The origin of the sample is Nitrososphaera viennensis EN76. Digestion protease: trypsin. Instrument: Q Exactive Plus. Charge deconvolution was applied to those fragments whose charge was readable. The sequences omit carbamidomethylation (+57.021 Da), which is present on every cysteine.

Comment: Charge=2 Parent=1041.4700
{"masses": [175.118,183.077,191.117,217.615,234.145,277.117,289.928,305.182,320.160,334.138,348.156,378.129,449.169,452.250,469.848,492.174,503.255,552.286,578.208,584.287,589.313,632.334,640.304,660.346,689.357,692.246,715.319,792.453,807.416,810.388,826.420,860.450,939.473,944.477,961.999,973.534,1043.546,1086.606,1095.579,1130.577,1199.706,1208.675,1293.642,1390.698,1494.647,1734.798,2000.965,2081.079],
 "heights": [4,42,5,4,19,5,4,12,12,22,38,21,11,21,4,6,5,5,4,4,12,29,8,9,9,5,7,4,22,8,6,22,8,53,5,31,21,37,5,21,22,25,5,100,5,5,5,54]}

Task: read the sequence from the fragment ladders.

Precursor at m/z 1041.4700 and 2+, hence neutral mass 2080.925 Da.

From a start of water plus a proton (19.018), the y ions read from the C-terminal end:
y2 234.145: +215.127 = possibly K + S
y3 305.182: +71.037 = A
y4 452.250: +147.068 = F
y5 589.313: +137.063 = H
y6 660.346: +71.033 = A
y7 807.416: +147.070 = F
y8 944.477: +137.061 = H
y9 1043.546: +99.069 = V
y10 1130.577: +87.031 = S
y11 1293.642: +163.065 = Y
y12 1390.698: +97.056 = P
y? 1734.798: +344.100 = a gap, left open
Spacing between the final y ion and MH+: 347.13 = a gap, left open

The b ions, taken from the N-terminus, build up from a proton (1.007):
b? 348.156: +347.149 = a gap, left open
b? 578.208: +230.052 = a mass that would fit D + D
b? 692.246: +114.038 = N

What the steps support is [347.149][230.052]NPYSVHFAHFA[215.127]; they leave the rest open.

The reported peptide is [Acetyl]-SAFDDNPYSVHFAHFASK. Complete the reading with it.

Gap 347.149 -> [Acetyl]-SAF (347.148)
Gap 230.052 -> DD (230.054)
Gap 215.127 -> SK (215.127)
Its calculated mass is 2080.928 Da, and the precursor gives 2080.925.

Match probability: 99%
What each peak is:
- 234.145: y2
- 305.182: y3
- 452.250: y4
- 589.313: y5
- 660.346: y6
- 807.416: y7
- 944.477: y8
- 1043.546: y9
- 1130.577: y10
- 1293.642: y11
- 1390.698: y12
- 810.388: y14++
- 1734.798: y15
- 348.156: b3
- 578.208: b5
- 692.246: b6
- 183.077: b2-H2O
- 320.160: a3
- 334.138: int(AFD)
- 378.129: int(FDD)
- 449.169: int(AFDD)
- 492.174: int(FDDN)
- 584.287: int(PYSVH)